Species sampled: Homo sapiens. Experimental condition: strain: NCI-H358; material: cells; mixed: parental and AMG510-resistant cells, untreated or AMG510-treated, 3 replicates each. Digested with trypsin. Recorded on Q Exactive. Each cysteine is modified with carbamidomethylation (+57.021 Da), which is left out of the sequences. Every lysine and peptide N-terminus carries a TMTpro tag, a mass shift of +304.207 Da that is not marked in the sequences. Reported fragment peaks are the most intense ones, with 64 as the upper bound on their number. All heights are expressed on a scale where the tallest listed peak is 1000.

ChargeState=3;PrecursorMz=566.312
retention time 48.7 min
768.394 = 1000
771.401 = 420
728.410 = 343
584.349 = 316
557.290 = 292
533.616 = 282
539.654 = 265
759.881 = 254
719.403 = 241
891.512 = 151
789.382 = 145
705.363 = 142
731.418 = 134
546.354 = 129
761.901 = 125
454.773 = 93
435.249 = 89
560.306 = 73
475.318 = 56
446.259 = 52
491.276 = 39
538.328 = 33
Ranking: {"GLAY[Phospho]PARPAQLR": "99%"}
Modified residues: phosphorylation on Y4
Calculated mass: 1695.9146 Da
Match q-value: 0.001
Protein match: LEM domain-containing protein 2 (LEMD2, Q8NC56)
Protein positions: 119-130
Species: Homo sapiens
Precursor neutral mass: 1695.914 Da
Stretches of unproven order: G1-L2, P5-R7, P8-Q10
Ions assigned: y5 = 584.349 | y8++ = 454.773 | b2 = 475.318 | b3 = 546.354 | b4 = 789.382 | b7++ = 557.290 | b10++ = 705.363 | b11++ = 761.901 | y8-NH3 = 891.512 | y8-NH3++ = 446.259 | prec-H2O+++ = 560.306